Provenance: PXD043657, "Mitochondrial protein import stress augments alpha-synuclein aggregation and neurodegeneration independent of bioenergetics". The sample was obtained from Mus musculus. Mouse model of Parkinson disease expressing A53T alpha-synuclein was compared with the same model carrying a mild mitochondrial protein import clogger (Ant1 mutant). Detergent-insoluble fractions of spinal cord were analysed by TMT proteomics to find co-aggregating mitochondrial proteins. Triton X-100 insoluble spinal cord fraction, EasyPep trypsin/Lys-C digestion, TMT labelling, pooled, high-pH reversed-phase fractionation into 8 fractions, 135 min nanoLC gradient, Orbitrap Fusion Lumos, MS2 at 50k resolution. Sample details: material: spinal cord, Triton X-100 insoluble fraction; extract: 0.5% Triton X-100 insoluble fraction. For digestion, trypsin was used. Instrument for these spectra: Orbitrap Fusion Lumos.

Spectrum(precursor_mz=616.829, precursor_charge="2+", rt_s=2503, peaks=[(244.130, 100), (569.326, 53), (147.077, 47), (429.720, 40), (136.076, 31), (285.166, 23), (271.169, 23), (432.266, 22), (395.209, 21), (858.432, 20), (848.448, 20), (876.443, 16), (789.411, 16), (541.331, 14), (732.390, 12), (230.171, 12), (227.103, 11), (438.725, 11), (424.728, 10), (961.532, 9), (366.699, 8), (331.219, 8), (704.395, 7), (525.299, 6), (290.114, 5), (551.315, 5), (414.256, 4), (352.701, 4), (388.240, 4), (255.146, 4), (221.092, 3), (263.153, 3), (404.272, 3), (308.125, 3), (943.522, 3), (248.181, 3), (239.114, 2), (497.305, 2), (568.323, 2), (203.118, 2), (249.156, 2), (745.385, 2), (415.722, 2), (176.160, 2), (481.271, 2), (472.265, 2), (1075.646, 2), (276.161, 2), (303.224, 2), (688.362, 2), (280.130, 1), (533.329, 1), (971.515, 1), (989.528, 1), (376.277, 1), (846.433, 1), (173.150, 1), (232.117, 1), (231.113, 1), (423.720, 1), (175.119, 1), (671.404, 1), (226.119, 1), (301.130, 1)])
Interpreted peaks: 136.076 imm(Y), 147.077 y1, 221.092 int(YG), 226.119 y2-H2O, 227.103 y2-NH3, 230.171 intact tag, 239.114 int(TH), 244.130 y2, 290.114 int(YGS-H2O), 301.130 int(HY), 303.224 a1, 308.125 int(YGS), 331.219 b1, 366.699 b4++, 395.209 b5++, 404.272 a2, 414.256 b2-H2O, 429.720 b6-H2O++, 432.266 b2, 438.725 b6++, 541.331 a3, 551.315 b3-H2O, 569.326 b3, 704.395 a4, 732.390 b4, 789.411 b5, 848.448 a6, 858.432 b6-H2O, 876.443 b6, 961.532 a7, 971.515 b7-H2O, 989.528 b7
Rank 1: [TMT6plex]-TTHYGSLPQ (99%)
Explained intensity: 82%; Bond coverage: 8 of 8; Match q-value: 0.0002; Species: Mus musculus; Precursor neutral mass: 1231.643 Da; Termini: one end was not made by the enzyme